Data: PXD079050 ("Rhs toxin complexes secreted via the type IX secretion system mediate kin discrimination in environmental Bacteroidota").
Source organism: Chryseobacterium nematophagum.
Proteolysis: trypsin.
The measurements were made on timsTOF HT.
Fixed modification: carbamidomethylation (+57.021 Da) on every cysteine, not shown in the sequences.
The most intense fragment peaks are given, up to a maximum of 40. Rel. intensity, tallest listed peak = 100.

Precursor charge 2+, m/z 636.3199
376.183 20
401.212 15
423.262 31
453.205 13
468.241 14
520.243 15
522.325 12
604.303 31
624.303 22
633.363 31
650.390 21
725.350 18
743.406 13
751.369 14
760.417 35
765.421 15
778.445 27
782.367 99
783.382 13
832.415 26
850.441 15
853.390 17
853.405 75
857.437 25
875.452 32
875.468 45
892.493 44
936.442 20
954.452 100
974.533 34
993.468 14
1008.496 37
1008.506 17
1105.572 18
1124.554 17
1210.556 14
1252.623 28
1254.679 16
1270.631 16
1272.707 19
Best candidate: FGITAGGN(+0.98)YSGVK (90%)
PTMs: deamidation on N8; Chemical formula: C57H86N14O19; Error: +4.6 ppm; Intensity explained: 34%; Observed mass: 1270.625 Da
Fragment annotation: b4-18 = 401.212, b7 = 604.303, y7 = 725.350, y8 = 782.367, y9 = 853.405, y10-18 = 936.442, y10 = 954.452, y12 = 1124.554